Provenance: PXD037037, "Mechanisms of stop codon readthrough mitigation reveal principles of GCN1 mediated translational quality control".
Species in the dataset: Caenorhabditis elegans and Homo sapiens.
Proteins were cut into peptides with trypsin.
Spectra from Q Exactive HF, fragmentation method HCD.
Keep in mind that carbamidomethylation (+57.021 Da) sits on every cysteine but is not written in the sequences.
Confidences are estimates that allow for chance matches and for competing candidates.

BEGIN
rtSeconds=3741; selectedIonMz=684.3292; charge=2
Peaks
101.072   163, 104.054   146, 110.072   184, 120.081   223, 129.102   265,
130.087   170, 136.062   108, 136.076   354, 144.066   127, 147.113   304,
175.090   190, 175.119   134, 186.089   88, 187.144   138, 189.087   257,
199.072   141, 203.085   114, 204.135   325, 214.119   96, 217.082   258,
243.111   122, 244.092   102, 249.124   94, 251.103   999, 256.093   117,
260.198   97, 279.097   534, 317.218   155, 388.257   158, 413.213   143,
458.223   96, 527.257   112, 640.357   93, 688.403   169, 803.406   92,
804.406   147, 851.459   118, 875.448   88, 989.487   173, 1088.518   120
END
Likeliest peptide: DTGDQYSNVALGK
Est. probability: 0.99
PTMs: none
Formula: C57H90N16O23
Error: +5.4 ppm
Intensity explained: 39%
Bonds covered: 7 of 12
Protein match: 63 kDa sperm flagellar membrane protein (CELE_ZC247.1, G5EBP5)
Taxon: Caenorhabditis elegans
Peak labels: 147.113 = y1, 204.135 = y2, 317.218 = y3, 388.257 = y4, 688.403 = y7, 851.459 = y8, 217.082 = b2, 129.102 = y1-H2O, 130.087 = y1-NH3, 199.072 = b2-H2O, 256.093 = b3-H2O, 189.087 = a2, 101.072 = immonium Q, 136.076 = immonium Y